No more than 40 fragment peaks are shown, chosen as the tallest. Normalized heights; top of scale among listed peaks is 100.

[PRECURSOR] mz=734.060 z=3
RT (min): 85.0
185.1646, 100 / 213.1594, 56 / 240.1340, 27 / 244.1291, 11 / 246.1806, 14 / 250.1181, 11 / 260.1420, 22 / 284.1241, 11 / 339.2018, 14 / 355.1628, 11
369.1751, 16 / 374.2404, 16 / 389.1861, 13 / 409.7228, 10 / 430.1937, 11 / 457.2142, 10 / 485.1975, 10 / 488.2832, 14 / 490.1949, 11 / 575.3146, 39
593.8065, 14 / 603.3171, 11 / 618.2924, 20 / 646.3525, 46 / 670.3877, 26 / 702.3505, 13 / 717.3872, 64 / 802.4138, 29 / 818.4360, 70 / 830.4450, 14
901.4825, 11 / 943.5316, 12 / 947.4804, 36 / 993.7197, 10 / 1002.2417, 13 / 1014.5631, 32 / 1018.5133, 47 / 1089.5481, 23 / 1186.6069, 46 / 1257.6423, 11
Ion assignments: 246.18 -> y2 +VK, 374.24 -> y4 +GA, 488.28 -> y5 +N, 575.31 -> y6 +S, 646.35 -> y7 +A, 717.39 -> y8 +A, 818.44 -> y9 +T, 409.72 -> y9^2, 947.48 -> y10 +E, 1018.51 -> y11 +A, 1089.55 -> y12 +A, 1186.61 -> y13 +P, 593.81 -> y13^2, 1257.64 -> y14 +A, 213.16 -> b2 +LV, 702.35 -> b6, 830.45 -> b7 +K, 943.53 -> b8 +I, 1014.56 -> b9 +A, 185.16 -> a2, 240.13 -> int(APA), 244.13 -> int(KD), 260.14 -> int(MK), 369.18 -> int(PAAE), 490.19 -> int(MKDD)
Leading candidate: LVMKDDKIAPAAETAASNGAVK, firm, 99%
Mods: none
Intensity explained: 78%
Neutral mass: 2199.158 Da
Order not shown by the fragments: L1-V2, M3-D6, G19-A20, V21-K22

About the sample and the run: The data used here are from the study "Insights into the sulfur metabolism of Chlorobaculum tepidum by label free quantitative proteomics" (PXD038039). Material from Chlorobaculum tepidum TLS was analysed. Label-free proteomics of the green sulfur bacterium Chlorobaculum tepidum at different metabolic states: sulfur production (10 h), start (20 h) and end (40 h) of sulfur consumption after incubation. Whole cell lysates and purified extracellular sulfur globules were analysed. Sample conditions: material: whole cell lysate; time: 40 hours post incubation. The peptides come from proteins digested with trypsin. Fragmentation used: HCD.